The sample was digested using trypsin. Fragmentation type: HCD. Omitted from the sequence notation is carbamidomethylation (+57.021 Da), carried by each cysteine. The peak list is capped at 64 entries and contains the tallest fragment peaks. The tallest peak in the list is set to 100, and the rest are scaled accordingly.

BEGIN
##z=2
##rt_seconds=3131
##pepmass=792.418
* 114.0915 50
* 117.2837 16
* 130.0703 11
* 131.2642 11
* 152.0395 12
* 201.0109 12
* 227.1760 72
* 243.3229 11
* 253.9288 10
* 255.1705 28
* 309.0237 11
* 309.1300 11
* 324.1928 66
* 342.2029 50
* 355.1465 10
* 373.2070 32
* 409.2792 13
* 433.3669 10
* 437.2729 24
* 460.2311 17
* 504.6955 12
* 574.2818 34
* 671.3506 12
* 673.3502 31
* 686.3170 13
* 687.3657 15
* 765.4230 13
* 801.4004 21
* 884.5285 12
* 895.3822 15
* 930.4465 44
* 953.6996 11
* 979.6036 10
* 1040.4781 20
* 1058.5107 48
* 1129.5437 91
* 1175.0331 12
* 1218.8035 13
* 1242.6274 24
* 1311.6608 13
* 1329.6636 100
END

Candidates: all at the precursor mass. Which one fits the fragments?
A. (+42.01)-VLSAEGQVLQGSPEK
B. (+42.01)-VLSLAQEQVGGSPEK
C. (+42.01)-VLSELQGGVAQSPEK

Which one? B, (+42.01)-VLSLAQEQVGGSPEK.

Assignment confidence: very strong, 99%
Peak annotations: a1 = 114.0915; a2 = 227.1760; b2 = 255.1705; b3-H2O = 324.1928; b3 = 342.2029; y3 = 373.2070; b4-H2O = 437.2729; y6 = 574.2818; y7 = 673.3502; b7-H2O = 765.4230; y8 = 801.4004; y9 = 930.4465; y10 = 1058.5107; y11 = 1129.5437; y12 = 1242.6274; y13-H2O = 1311.6608; y13 = 1329.6636